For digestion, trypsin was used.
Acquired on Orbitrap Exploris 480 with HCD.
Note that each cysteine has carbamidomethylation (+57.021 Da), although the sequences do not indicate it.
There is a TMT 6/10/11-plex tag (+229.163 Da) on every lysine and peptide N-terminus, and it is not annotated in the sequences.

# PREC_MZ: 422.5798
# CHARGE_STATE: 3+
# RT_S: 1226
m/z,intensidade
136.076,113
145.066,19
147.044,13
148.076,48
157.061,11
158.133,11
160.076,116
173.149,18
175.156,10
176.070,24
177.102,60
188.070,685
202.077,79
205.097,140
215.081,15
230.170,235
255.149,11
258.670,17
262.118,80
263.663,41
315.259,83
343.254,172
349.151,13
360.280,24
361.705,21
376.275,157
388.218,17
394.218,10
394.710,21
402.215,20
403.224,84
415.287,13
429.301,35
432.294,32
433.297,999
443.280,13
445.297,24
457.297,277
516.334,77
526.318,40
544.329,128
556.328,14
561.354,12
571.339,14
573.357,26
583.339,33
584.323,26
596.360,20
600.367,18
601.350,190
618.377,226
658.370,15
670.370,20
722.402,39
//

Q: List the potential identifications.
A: {"INSGS(-18.01)YGK": 0.90}

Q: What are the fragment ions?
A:
ion	m/z
y1+	376.275
y2+	433.297
y3+	596.360
y5+	722.402
y5++	361.705
b1+	343.254
b2+	457.297
b3+	544.329
b4+	601.350
b5+	670.370
y2-H2O+	415.287
b3-H2O+	526.318
b4-H2O+	583.339
b4-NH3+	584.323
a1+	315.259
a2+	429.301
a3+	516.334
a4+	573.357
Y immonium	136.076
tag ion	230.170

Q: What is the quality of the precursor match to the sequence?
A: The m/z should be 422.5800 in theory, so the error is -0.4 ppm.

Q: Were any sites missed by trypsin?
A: No.

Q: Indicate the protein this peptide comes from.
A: 30S ribosomal protein THX (EU348_02050, A0A411DI24, Chryseobacterium indologenes), residues 13 to 20.